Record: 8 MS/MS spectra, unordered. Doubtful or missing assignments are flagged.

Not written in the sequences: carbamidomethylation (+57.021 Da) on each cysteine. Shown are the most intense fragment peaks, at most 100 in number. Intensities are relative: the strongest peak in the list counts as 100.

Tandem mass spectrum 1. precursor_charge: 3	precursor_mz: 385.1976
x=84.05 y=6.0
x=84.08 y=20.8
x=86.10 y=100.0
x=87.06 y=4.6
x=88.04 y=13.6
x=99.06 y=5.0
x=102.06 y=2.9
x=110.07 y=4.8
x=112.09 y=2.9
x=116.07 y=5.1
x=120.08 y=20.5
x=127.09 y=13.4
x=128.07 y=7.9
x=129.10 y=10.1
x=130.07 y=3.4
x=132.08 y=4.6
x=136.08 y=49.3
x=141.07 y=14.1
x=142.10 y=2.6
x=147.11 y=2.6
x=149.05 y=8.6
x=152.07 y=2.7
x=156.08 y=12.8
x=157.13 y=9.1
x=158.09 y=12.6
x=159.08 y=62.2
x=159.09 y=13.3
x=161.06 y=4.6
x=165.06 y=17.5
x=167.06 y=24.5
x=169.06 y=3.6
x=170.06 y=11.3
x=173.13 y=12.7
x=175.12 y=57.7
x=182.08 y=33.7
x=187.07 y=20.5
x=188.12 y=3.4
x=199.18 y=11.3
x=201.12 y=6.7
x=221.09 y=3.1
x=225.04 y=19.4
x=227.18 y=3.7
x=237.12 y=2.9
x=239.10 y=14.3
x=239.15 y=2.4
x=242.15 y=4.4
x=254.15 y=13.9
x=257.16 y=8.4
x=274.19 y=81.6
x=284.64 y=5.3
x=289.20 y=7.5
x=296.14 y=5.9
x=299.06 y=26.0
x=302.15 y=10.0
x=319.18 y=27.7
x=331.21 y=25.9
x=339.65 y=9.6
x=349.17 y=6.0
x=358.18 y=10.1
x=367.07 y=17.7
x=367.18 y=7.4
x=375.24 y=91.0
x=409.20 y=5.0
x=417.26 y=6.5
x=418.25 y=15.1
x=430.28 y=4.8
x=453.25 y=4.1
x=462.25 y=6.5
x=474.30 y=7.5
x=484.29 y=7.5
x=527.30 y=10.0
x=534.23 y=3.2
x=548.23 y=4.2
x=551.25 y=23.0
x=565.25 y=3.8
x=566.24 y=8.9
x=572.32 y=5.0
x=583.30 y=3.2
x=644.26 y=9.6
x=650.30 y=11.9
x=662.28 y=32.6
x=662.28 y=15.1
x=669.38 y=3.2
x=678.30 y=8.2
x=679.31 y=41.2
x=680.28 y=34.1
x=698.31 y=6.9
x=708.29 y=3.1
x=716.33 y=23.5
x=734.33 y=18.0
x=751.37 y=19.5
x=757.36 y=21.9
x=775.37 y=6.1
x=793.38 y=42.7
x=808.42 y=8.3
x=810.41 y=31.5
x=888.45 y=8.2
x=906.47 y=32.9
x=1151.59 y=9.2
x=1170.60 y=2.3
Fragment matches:
y1: 175.12
y2: 274.19
y3: 375.24
y3^2: 188.12
y4: 474.30
b2: 187.07
b5: 566.24
b6: 680.28
y1-NH3: 158.09
y2-NH3: 257.16
b2-H2O: 169.06
b5-H2O: 548.23
b6-H2O: 662.28
a1: 88.04
a2: 159.08
L/I immonium: 86.10
N immonium: 87.06
R-NH3 immonium: 112.09
Candidate: DALLENVTVR, carrying an aluminium ion in place of three protons (+23.958 Da) at an undetermined site [fairly high]

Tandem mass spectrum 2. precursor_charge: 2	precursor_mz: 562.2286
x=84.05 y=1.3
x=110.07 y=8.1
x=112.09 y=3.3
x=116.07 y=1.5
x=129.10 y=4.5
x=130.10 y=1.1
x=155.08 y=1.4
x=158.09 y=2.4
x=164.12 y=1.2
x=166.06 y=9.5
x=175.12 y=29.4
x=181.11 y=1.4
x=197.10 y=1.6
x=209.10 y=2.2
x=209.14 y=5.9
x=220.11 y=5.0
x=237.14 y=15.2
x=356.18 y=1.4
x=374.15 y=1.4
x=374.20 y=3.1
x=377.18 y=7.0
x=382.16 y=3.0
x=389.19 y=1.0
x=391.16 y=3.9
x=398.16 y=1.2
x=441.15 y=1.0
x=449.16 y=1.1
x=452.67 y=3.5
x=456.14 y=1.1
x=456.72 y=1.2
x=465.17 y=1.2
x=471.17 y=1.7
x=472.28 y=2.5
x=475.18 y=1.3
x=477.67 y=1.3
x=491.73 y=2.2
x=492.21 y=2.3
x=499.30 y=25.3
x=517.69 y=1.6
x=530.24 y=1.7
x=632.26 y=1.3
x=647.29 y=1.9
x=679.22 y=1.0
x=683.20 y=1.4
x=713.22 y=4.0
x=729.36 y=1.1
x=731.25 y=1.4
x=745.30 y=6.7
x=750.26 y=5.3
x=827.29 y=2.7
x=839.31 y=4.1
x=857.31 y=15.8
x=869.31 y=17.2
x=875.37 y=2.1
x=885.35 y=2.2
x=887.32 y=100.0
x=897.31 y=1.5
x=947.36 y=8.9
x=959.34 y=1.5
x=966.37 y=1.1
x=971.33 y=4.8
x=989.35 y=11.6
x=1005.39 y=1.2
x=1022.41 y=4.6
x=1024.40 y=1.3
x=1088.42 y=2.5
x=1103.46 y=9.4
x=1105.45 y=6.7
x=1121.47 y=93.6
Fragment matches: none
Candidate: no peptide assigned

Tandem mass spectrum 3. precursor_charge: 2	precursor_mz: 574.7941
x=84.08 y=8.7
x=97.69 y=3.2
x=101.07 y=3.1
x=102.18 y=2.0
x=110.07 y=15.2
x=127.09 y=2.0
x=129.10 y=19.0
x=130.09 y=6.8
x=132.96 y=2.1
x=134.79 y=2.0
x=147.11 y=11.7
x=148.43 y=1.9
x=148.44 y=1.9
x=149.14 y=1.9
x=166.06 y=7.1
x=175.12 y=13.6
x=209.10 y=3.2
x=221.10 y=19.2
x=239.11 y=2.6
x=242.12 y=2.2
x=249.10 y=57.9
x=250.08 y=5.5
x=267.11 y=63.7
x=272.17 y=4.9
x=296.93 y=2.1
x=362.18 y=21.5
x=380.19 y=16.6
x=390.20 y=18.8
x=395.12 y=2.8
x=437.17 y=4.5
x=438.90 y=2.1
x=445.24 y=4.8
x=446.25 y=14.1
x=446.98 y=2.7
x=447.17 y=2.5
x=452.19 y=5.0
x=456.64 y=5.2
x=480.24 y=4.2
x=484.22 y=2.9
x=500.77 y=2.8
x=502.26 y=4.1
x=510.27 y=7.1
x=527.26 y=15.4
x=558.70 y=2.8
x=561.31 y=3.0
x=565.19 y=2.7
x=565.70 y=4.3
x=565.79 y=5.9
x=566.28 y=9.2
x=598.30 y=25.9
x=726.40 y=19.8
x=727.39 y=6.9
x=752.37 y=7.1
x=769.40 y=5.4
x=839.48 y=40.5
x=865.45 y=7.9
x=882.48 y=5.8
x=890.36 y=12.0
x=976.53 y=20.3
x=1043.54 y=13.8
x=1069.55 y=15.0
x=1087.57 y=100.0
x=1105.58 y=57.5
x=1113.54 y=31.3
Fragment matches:
y1: 147.11
y4: 390.20
y5: 527.26
y6: 598.30
y7: 769.40
y8: 882.48
y9^2: 510.27
b2: 267.11
b3: 380.19
y1-H2O: 129.10
y1-NH3: 130.09
y7-NH3: 752.37
y8-NH3: 865.45
b2-H2O: 249.10
b3-H2O: 362.18
a2: 239.11
precursor-H2O^2: 565.79
precursor-NH3^2: 566.28
K-NH3 immonium: 84.08
H immonium: 110.07
Candidate: EHLK(+43.01)AHGGEK [fairly high]
Chemical formula: C48H77N17O16
Theoretical neutral mass: 1147.5734 Da
Precursor mass error: +0.2 ppm
Matched intensity: 42%
Stretches of unproven order: G7-E9

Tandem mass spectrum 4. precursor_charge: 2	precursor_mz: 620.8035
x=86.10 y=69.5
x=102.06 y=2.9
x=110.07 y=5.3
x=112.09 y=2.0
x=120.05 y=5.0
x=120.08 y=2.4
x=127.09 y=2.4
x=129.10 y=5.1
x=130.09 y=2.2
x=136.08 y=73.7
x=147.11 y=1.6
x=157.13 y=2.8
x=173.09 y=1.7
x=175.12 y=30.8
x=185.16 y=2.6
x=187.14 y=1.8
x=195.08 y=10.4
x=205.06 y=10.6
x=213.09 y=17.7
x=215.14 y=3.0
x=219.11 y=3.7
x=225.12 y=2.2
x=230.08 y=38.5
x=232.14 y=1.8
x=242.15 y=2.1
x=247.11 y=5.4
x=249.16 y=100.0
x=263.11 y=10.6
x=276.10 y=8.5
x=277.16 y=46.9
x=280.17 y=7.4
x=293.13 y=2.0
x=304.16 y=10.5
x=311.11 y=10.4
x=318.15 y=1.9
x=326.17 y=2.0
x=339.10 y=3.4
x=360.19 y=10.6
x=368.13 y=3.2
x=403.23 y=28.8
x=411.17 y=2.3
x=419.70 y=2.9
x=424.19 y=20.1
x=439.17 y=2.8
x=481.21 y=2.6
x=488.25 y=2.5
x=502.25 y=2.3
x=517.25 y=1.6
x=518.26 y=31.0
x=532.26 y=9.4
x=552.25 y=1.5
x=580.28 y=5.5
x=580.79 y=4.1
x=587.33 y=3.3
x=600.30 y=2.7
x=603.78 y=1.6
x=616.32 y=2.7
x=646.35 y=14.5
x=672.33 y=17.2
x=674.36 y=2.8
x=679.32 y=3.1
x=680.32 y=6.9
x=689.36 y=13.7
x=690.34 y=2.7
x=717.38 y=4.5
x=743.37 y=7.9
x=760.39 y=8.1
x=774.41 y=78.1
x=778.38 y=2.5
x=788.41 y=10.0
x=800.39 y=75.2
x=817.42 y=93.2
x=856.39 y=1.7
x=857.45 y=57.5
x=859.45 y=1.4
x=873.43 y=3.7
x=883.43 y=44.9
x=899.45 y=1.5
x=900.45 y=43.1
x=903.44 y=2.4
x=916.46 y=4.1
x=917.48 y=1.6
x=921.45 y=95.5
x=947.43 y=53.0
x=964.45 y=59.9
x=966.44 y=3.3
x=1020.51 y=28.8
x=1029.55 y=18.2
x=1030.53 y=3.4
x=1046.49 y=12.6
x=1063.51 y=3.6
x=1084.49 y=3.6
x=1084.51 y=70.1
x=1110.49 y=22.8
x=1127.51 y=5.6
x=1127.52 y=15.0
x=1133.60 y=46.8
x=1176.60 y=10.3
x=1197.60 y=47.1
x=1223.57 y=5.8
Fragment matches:
y1: 175.12
y2: 304.16
y3: 403.23
y4: 518.26
y5: 689.36
y6: 760.39
y7: 817.42
y8: 964.45
y9: 1127.52
b2: 277.16
b3: 424.19
b4: 481.21
b5: 552.25
b7^2: 419.70
y5-NH3: 672.33
y6-NH3: 743.37
y7-NH3: 800.39
y8-CH4SO: 900.45
y8-NH3: 947.43
y9-NH3: 1110.49
b3-CH4SO: 360.19
b5-CH4SO: 488.25
a2: 249.16
int M(+15.99)G: 205.06
int M(+15.99)GA: 276.10
int YM(+15.99): 311.11
int YM(+15.99)G: 368.13
int YM(+15.99)GA: 439.17
L/I immonium: 86.10
E immonium: 102.06
R-NH3 immonium: 112.09
Y immonium: 136.08
Candidate: IYM(+15.99)GAK(+43.01)DVER [fairly high]
Chemical formula: C52H85N15O18S
Theoretical neutral mass: 1239.5918 Da
Precursor mass error: +0.5 ppm
Matched intensity: 53%
Stretches of unproven order: none

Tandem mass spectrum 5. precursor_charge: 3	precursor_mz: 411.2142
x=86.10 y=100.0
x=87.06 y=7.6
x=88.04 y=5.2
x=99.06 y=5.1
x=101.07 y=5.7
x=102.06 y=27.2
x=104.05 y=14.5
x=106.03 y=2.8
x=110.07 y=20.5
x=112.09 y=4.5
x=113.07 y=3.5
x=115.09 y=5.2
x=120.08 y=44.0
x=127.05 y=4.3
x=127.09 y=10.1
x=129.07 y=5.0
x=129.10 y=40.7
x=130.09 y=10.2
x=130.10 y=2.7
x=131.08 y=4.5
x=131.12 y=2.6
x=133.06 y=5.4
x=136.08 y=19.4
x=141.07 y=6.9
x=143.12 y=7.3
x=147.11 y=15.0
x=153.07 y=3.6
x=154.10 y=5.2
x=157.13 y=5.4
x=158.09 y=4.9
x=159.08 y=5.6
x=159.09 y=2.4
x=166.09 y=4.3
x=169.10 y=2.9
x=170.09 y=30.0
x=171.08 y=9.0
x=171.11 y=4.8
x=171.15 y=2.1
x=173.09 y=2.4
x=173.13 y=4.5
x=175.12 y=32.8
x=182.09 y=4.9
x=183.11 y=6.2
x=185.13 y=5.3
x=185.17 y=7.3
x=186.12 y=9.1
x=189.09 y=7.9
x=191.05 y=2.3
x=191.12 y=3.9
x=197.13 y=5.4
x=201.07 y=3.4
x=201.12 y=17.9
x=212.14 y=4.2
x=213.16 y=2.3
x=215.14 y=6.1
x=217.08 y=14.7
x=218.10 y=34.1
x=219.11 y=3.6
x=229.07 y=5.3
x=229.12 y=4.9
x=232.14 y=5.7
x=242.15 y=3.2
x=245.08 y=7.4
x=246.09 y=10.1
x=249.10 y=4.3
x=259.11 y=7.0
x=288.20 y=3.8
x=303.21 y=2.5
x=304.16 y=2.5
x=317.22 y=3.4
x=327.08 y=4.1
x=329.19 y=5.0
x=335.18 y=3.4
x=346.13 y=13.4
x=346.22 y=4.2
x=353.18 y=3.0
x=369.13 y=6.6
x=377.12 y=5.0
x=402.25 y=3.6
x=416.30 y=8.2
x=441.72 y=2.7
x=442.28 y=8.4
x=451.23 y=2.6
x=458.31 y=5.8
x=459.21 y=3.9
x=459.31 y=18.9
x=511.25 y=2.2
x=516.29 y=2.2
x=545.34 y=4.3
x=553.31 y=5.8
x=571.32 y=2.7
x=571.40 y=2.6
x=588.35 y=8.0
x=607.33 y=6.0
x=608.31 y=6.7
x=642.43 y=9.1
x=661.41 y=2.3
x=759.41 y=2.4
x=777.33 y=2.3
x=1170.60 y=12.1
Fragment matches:
y1: 175.12
y2: 346.22
y3: 459.31
y4: 588.35
b2: 217.08
b3: 346.13
b4: 459.21
y1-NH3: 158.09
y2-NH3: 329.19
y3-NH3: 442.28
y4-NH3: 571.32
a2: 189.09
L/I immonium: 86.10
N immonium: 87.06
D immonium: 88.04
E immonium: 102.06
R-NH3 immonium: 112.09
Candidate: TDELNAELK(+43.01)R [fairly high]
Chemical formula: C50H86N16O20
Theoretical neutral mass: 1230.6204 Da
Precursor mass error: +0.3 ppm
Matched intensity: 31%
Stretches of unproven order: T1-D2, N5-A6

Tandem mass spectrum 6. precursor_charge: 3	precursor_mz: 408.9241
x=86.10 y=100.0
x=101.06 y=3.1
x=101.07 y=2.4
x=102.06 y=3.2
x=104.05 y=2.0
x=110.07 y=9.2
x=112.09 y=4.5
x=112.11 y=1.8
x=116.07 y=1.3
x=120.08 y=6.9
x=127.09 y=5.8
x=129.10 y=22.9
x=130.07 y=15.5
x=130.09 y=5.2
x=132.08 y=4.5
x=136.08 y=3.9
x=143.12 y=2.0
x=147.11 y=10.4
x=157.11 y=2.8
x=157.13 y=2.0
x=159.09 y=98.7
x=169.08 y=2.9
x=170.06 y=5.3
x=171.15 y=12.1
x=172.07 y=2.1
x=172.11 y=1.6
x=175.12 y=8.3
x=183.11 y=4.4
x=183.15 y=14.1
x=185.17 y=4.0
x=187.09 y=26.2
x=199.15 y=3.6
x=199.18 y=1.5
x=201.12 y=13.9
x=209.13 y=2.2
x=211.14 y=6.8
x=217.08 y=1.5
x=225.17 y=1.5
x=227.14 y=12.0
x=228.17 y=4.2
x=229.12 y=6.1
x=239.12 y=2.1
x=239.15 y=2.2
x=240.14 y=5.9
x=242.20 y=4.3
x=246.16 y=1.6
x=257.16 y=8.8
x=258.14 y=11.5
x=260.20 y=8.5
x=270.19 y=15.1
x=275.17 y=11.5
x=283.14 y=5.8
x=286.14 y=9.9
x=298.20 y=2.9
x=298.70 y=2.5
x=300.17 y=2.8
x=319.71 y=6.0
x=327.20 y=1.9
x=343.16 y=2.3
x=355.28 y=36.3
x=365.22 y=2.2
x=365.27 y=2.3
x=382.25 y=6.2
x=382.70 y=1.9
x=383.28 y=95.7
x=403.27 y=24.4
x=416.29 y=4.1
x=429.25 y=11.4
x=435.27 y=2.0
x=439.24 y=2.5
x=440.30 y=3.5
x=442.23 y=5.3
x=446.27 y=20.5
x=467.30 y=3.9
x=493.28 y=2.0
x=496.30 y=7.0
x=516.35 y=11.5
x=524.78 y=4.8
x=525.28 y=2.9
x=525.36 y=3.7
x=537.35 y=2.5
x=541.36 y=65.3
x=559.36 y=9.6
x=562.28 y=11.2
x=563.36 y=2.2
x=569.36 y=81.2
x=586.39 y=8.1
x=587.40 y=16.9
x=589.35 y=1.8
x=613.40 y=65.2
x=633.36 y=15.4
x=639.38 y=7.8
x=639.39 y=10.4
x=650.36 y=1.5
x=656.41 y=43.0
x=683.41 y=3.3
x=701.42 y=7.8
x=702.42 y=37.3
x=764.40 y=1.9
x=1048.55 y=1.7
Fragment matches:
y1: 147.11
y2: 275.17
y3: 446.27
y4: 559.36
y5: 656.41
b2: 270.19
b3: 383.28
b4: 569.36
y1-H2O: 129.10
y1-NH3: 130.09
y2-H2O: 257.16
y2-NH3: 258.14
y3-NH3: 429.25
y5-NH3: 639.39
b2-NH3^2: 127.09
b3-H2O: 365.27
a2: 242.20
a3: 355.28
a4: 541.36
int PI-CO: 183.15
int PI: 211.14
int K(+43.01)Q: 300.17
int PIK(+43.01): 382.25
L/I immonium: 86.10
Q immonium: 101.07
R-NH3 immonium: 112.09
W immonium: 159.09
Candidate: RLLWPIK(+43.01)QK [fairly high]
Chemical formula: C58H97N17O12
Theoretical neutral mass: 1223.7503 Da
Precursor mass error: +0.2 ppm
Matched intensity: 59%
Stretches of unproven order: R1-L2

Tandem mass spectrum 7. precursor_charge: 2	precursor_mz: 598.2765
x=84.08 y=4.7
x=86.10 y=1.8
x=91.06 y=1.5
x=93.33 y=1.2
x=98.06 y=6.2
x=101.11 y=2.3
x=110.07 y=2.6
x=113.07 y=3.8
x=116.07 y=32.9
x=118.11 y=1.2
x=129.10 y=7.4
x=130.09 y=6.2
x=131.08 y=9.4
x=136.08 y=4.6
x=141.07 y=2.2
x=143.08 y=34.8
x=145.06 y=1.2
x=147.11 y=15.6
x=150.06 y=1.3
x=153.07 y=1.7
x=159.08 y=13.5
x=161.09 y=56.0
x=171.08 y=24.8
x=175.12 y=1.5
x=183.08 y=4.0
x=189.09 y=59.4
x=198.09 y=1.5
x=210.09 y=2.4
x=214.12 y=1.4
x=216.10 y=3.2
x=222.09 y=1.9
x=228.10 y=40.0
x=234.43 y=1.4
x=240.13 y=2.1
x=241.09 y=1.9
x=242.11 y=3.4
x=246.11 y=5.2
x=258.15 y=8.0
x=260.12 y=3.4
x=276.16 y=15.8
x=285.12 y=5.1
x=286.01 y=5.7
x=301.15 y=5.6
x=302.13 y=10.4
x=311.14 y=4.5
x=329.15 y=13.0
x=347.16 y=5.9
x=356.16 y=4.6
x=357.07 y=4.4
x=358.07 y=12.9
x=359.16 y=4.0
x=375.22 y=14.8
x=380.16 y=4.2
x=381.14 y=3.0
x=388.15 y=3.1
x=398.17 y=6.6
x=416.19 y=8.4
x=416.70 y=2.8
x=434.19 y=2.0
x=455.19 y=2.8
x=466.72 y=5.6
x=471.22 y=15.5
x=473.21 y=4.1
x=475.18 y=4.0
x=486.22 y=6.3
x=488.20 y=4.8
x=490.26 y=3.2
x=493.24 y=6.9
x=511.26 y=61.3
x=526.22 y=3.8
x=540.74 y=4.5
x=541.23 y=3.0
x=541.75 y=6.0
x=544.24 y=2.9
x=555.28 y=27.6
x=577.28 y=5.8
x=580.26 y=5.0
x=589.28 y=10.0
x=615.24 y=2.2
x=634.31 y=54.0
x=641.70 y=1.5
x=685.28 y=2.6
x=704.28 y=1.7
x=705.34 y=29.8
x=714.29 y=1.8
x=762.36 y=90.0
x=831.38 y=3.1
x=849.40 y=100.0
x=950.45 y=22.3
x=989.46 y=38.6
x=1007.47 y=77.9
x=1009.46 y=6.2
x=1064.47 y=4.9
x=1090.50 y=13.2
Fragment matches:
y1: 147.11
y2: 276.16
y3: 375.22
y4: 490.26
y5: 577.28
y6: 634.31
y7: 705.34
y8: 762.36
y9: 849.40
y10: 950.45
y11: 1007.47
b2: 189.09
b3: 246.11
b4: 347.16
b5: 434.19
y1-H2O: 129.10
y1-NH3: 130.09
y2-H2O: 258.15
y9-H2O: 831.38
y10-H2O^2: 466.72
y11-H2O: 989.46
y12-H2O: 1090.50
b2-H2O: 171.08
b3-H2O: 228.10
b4-H2O: 329.15
b6-H2O: 473.21
b7-H2O: 544.24
a2: 161.09
precursor-H2O^2: 589.28
int TG-CO: 131.08
int TG-H2O: 141.07
int SG: 145.06
int TG: 159.08
int SGA-H2O: 198.09
int SGA: 216.10
int TGT-H2O: 242.11
int TGT: 260.12
int SDV: 302.13
int GSDV: 359.16
K-NH3 immonium: 84.08
K immonium: 101.11
Candidate: STGTSGAGSDVEK [high]
Chemical formula: C46H78N14O23
Theoretical neutral mass: 1194.5364 Da
Precursor mass error: +1.7 ppm
Matched intensity: 69%
Stretches of unproven order: S1-T2

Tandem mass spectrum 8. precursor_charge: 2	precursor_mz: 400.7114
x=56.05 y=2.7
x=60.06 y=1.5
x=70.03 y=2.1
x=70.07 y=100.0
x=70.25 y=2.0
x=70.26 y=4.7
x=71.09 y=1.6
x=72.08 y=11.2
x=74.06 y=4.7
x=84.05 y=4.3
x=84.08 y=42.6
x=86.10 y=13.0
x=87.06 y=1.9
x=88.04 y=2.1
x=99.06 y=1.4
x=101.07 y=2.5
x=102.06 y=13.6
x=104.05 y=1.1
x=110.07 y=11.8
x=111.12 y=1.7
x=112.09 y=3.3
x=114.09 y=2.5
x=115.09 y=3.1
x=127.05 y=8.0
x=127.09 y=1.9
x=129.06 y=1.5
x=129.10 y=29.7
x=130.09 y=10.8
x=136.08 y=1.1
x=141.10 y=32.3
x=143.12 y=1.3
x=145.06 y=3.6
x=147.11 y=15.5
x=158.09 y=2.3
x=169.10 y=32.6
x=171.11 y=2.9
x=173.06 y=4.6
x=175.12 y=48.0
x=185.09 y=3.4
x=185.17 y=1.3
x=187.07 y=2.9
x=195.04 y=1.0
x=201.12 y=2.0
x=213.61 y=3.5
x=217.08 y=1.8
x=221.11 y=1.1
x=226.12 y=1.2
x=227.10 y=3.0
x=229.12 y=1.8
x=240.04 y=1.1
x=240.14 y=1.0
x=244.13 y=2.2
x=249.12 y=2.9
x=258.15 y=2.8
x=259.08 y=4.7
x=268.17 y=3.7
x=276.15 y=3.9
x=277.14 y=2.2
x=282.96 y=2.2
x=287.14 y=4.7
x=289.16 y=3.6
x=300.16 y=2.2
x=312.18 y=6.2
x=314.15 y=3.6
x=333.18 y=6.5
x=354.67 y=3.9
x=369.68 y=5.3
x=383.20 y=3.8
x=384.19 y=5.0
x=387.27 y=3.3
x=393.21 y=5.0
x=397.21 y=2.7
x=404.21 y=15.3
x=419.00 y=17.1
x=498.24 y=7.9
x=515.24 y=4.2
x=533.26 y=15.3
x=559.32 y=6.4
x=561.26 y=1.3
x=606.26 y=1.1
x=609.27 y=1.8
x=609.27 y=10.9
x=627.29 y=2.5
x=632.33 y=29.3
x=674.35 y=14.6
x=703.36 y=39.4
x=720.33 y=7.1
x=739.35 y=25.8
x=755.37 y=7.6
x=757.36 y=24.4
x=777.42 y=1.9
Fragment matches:
y1: 147.11
y2: 276.15
y3: 333.18
y4: 404.21
y5: 533.26
y6: 632.33
y7: 703.36
b2: 169.10
b3: 268.17
b4: 397.21
y1-H2O: 129.10
y1-NH3: 130.09
y2-H2O: 258.15
y5-H2O: 515.24
a2: 141.10
int AV-CO: 143.12
int AV: 171.11
int GE: 187.07
int VE-CO: 201.12
int VE: 229.12
int AVE: 300.16
P immonium: 70.07
V immonium: 72.08
E-H2O immonium: 84.05
K-NH3 immonium: 84.08
E immonium: 102.06
Candidate: PAVEAGEK [high]
Chemical formula: C34H57N9O13
Theoretical neutral mass: 799.4076 Da
Precursor mass error: +0.8 ppm
Matched intensity: 56%
Stretches of unproven order: none

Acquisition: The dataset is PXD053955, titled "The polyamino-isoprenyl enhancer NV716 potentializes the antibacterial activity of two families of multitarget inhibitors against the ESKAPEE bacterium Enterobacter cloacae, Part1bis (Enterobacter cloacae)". Organism: Enterobacter cloacae. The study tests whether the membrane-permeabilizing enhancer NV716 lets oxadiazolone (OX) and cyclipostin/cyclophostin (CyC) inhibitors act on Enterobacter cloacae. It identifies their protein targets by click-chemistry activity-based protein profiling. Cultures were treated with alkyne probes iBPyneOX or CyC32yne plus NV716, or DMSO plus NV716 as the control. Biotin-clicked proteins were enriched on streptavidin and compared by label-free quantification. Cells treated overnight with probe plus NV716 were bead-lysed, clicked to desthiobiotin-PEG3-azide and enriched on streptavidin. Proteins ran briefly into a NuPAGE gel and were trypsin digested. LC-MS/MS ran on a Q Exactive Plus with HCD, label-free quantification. Proteins were digested with trypsin. Measured on Q Exactive Plus. Fragment peaks have been charge-reduced to 1+ wherever their charge could be determined.